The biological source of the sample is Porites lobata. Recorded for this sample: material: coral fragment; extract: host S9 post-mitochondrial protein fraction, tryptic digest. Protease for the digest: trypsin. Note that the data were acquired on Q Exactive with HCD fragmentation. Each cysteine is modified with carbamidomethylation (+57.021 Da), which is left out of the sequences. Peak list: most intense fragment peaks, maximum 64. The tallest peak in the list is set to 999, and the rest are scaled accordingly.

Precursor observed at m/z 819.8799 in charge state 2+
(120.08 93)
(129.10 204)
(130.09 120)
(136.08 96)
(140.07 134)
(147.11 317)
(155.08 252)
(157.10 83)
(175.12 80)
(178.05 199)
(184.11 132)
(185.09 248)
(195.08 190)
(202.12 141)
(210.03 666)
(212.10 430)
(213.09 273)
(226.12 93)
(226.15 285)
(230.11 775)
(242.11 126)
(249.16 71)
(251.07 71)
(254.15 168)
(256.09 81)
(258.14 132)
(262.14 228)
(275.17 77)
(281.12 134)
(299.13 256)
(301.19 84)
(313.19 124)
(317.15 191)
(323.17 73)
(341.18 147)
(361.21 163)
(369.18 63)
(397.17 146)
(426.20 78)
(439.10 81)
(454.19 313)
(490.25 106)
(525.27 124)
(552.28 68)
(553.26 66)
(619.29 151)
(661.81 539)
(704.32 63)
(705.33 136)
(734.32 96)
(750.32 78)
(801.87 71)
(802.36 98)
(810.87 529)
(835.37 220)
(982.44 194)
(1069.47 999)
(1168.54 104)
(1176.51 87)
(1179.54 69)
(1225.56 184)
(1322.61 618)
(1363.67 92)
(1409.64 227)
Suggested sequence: QTSPGVSFTDEEVDK 0.99
Theoretical neutral mass: 1637.7421 Da | Precursor mass error: +1.9 ppm | Explained intensity: 71% | Bonds covered: 13 of 14 | Source protein: Malate dehydrogenase (PLOB_00047533, A0ABN8PVY9) | Measured neutral mass: 1637.745 Da
Fragment ions: 120.08 (imm F); 129.10 (y1-H2O); 130.09 (y1-NH3); 147.11 (y1); 155.08 (int. PG); 157.10 (int. GV); 185.09 (int. SP); 202.12 (a2); 212.10 (b2-H2O); 213.09 (b2-NH3); 230.11 (b2); 242.11 (int. SPG); 254.15 (int. PGV); 262.14 (y2); 299.13 (b3-H2O); 317.15 (b3); 341.18 (int. SPGV); 361.21 (y3); 397.17 (b4-NH3); 454.19 (b5-NH3); 490.25 (y4); 552.28 (b6-H2O); 553.26 (b6-NH3); 619.29 (y5); 661.81 (y12++); 705.33 (y13++); 734.32 (y6); 810.87 (prec-H2O++); 835.37 (y7); 982.44 (y8); 1069.47 (y9); 1168.54 (y10); 1225.56 (y11); 1322.61 (y12); 1409.64 (y13)